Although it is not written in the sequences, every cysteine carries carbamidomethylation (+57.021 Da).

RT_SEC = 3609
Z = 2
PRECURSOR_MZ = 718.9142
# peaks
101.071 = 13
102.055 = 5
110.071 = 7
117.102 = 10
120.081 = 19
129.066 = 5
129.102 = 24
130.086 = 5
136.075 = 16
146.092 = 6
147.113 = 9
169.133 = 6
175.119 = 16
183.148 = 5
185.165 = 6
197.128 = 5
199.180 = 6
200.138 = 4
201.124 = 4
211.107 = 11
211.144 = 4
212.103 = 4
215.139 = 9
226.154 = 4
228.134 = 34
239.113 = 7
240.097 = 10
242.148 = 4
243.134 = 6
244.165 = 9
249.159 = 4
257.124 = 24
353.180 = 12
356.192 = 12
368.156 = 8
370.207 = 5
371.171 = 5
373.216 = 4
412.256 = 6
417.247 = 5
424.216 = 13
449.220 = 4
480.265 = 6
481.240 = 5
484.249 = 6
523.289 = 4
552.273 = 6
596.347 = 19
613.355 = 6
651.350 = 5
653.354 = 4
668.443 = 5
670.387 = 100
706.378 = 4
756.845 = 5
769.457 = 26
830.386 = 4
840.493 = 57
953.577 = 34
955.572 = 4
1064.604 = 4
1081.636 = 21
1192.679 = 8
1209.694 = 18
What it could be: {"VQQQLAVPGVLER": 0.99}
Molecular formula: C63H109N19O19
Precursor error: -0.6 ppm
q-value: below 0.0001
Source protein: Glutathione synthetase (100119189, A0A7M7QND2)
Protein positions: 311-323
Taxon: Nasonia vitripennis
Neutral mass: 1435.814 Da
Order taken from the database: V1-Q2, P8-V10, L11-E12
Ion assignments: 670.387 y_6; 840.493 y_8; 228.134 b_2; 953.577 y_9; 769.457 y_7; 257.124 int. QQ; 1081.636 y_10; 596.347 y_11-18^2; 1209.694 y_11; 175.119 y_1; 101.071 Q immonium; 356.192 b_3; 211.107 b_2-17; 215.139 int. LE-28; 484.249 b_4; 169.133 int. VP-28; 412.256 int. QLAV; 243.134 int. LE; 417.247 y_3; 197.128 int. VP; 651.350 b_6-17; 102.055 E immonium; 370.207 int. QQL; 200.138 a_2; 653.354 y_6-17; 242.148 int. QL; 1064.604 y_10-17

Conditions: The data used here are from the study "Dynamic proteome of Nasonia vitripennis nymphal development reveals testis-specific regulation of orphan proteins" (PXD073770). The analysed material came from Nasonia vitripennis. The proteins had been digested by trypsin. The experiment used Q Exactive HF as its mass spectrometer.